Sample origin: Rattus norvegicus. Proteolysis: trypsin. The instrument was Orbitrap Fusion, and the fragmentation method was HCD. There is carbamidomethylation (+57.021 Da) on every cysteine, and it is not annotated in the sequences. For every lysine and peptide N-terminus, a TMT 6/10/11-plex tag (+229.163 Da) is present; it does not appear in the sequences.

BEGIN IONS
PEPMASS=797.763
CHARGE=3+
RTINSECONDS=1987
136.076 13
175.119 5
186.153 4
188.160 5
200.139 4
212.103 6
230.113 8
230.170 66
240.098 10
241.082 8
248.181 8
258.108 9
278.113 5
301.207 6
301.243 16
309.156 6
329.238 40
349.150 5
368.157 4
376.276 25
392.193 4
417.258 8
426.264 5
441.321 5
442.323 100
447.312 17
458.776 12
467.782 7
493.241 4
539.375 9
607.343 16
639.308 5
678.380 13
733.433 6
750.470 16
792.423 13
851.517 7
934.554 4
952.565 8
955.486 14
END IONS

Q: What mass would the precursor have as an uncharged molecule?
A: 2390.267 Da, which is the difference m/z − 1.00728 multiplied by 3.

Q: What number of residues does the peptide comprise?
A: The peptide is 17 residues long.

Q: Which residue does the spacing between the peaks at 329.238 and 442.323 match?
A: The gap amounts to 113.085; the matching residue is leucine or isoleucine (L/I) at residue mass 113.084.

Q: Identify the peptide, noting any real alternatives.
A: VLPPNTTQEQVYNACAK - secure

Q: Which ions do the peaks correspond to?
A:
ion	m/z
imm. Y	136.076
internal PN	212.103
internal TQ	230.113
cleaved tag	230.170
internal QE-H2O	240.098
internal QE	258.108
internal YN	278.113
a1	301.243
internal PPN	309.156
b1	329.238
internal YNA	349.150
y1	376.276
b2	442.323
y2	447.312
b3	539.375
y3	607.343
internal PPNTTQ	639.308
y4	678.380
b5	750.470
y5	792.423
b6	851.517
b7-H2O	934.554
b7	952.565
y6	955.486

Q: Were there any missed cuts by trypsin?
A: There are none.